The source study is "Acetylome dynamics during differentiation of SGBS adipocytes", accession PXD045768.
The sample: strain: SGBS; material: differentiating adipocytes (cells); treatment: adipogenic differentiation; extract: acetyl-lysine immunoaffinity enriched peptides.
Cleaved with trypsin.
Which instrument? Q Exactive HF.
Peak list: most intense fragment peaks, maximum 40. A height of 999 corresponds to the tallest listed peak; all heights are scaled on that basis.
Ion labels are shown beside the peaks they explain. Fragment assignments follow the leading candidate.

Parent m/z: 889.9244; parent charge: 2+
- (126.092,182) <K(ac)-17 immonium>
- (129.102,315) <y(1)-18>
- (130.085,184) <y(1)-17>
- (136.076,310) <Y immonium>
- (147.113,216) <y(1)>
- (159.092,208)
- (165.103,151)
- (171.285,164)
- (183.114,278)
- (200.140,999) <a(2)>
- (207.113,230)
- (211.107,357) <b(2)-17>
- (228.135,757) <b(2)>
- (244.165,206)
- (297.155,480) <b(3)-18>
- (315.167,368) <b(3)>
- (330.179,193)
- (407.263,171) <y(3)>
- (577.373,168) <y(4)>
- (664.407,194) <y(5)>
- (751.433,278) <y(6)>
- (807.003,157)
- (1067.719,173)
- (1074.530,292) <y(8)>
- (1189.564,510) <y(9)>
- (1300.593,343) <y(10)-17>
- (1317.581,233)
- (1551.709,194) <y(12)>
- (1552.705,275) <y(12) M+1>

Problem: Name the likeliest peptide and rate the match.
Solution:
- NLSFQDC[+57.0215]YSSK[+42.0106]FLK (near certain)

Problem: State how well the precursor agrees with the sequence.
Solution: The theoretical value, m/z 889.9245, yields a relative error of -0.2 ppm.

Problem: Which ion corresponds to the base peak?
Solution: Peak m/z 200.140 -> a(2): the first 2 residues (NL), charge 1+, minus CO.

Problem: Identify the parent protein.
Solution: Enoyl-CoA hydratase, mitochondrial (ECHS1, P30084), residues 105 to 118.

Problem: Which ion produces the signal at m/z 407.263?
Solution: Assignment for m/z 407.263: y(3), i.e. the last 3 residues (FLK), charge 1+.